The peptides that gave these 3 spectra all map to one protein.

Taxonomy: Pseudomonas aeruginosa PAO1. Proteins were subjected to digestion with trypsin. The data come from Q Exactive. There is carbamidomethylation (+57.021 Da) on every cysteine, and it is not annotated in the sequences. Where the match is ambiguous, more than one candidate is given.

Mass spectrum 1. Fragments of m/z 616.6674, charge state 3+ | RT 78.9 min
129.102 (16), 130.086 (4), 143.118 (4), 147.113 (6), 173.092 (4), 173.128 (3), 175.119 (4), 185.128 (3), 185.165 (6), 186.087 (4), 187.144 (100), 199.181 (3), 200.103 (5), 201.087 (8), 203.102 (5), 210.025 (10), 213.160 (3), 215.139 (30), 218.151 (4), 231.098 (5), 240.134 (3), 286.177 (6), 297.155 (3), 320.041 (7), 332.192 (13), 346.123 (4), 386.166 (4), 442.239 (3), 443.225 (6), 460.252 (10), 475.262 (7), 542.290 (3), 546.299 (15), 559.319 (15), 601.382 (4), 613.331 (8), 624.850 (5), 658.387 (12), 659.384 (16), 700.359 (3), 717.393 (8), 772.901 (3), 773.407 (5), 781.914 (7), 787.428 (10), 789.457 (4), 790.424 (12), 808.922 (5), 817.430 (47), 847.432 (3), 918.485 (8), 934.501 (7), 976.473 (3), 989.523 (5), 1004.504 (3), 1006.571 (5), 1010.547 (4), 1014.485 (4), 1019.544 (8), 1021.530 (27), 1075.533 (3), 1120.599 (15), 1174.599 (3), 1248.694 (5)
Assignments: 147.11: y1+ +K; 332.19: y3+ +GQ; 460.25: y4+ +Q; 559.32: y5+ +V; 658.39: y6+ +V; 787.43: y7+ +E; 934.50: y8+ +F; 1021.53: y9+ +S; 1120.60: y10+ +V; 1248.69: y11+ +K; 624.85: y11++; 717.39: y13++ +GQ; 781.91: y14++ +E; 817.43: y15++ +A; 215.14: b2+ +TL; 286.18: b3+ +A; 129.10: y1-H2O+; 130.09: y1-NH3+; 442.24: y4-H2O+; 443.23: y4-NH3+; 542.29: y5-NH3+; 1004.50: y9-NH3+; 772.90: y14-H2O++; 808.92: y15-NH3++; 187.14: a2+; 173.09: AE-CO internal; 185.13: LA internal; 186.09: GQ internal; 201.09: AE internal; 386.17: AEGQ internal; 773.41: y14-H2O++ isotope
ID: TLAEGQKVSFEVVQGQK (0.99)

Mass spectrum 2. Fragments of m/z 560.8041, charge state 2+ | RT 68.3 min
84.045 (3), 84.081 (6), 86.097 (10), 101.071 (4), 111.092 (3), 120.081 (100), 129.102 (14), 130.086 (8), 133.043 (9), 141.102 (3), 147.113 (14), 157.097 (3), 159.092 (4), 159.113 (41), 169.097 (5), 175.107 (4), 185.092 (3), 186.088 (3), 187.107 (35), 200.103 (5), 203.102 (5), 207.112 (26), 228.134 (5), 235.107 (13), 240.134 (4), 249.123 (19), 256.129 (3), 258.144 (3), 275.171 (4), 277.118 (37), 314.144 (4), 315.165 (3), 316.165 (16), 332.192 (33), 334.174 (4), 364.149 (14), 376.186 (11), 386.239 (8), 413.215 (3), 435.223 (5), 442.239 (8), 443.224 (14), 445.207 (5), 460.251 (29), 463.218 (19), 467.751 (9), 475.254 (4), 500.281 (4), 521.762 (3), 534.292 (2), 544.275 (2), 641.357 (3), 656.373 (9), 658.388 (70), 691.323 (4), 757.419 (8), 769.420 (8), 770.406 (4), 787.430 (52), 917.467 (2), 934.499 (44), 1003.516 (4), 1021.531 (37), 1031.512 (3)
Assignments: 147.11: y1+ +K; 275.17: y2+ +Q; 332.19: y3+ +G; 460.25: y4+ +Q; 658.39: y6+ +VV; 787.43: y7+ +E; 934.50: y8+ +F; 467.75: y8++; 1021.53: y9+ +S; 187.11: b2+ +VS; 334.17: b3+ +F; 463.22: b4+ +E; 129.10: y1-H2O+; 130.09: y1-NH3+; 258.14: y2-NH3+; 315.17: y3-NH3+; 442.24: y4-H2O+; 443.22: y4-NH3+; 641.36: y6-NH3+; 769.42: y7-H2O+; 770.41: y7-NH3+; 917.47: y8-NH3+; 1003.52: y9-H2O+; 169.10: b2-H2O+; 316.17: b3-H2O+; 445.21: b4-H2O+; 544.28: b5-H2O+; 159.11: a2+; 435.22: a4+; 186.09: QG internal; 207.11: SF-CO internal; 228.13: VQ internal; 235.11: SF internal; 249.12: FE-CO internal; 277.12: FE internal; 314.14: QGQ internal; 364.15: SFE internal; 376.19: FEV internal; 413.22: VQGQ internal; 475.25: FEVV internal; 84.05: imm. E-H2O; 84.08: imm. K-NH3; 101.07: imm. Q; 120.08: imm. F
ID: VSFEVVQGQK (0.99)

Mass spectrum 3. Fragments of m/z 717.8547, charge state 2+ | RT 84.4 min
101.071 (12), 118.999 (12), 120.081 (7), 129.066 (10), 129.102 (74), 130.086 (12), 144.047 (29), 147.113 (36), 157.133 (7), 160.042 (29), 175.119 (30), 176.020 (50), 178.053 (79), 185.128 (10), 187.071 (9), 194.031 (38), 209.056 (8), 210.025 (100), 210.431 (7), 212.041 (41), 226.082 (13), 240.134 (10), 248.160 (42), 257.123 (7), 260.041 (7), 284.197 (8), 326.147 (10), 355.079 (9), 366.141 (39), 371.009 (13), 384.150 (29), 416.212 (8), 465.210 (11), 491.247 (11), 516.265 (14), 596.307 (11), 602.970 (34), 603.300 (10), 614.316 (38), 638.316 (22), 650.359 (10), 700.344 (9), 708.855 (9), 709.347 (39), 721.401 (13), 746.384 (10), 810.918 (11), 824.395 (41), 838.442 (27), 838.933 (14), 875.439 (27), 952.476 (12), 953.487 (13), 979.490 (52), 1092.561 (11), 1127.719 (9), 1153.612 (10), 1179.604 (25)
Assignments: 147.11: y1+ +K; 248.16: y2+ +T; 491.25: y4+ +NE; 638.32: y5+ +F; 824.40: y6+ +W; 952.48: y7+ +K; 226.08: b2+ +[Gln->pyro-Glu]-QN; 384.15: b4+ +GT; 129.10: y1-H2O+; 130.09: y1-NH3+; 596.31: y10-H2O++; 209.06: b2-NH3+; 366.14: b4-H2O+; 465.21: b5-H2O+; 708.86: precursor-H2O++; 709.35: precursor-NH3++; 101.07: imm. Q; 120.08: imm. F; 953.49: y7+ isotope
ID: [Gln->pyro-Glu]-QNGTVKWFNETK (0.99)
Looks chimeric with: AGQSIEEAGTAFVR (2+, m/z 718.36): 129.07: b2+; 175.12: y1+; 257.12: b3+; 650.36: y6+; 721.40: y7+; 979.49: y9+; 1092.56: y10+; 1179.60: y11+

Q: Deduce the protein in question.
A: Probable cold-shock protein (PA0456, Q9I662).

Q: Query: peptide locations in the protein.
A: QNGTVKWFNETK (4-15), TLAEGQKVSFEVVQGQK (42-58), VSFEVVQGQK (49-58).

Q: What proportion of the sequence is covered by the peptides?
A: 29 of the 69 residues, or 42%.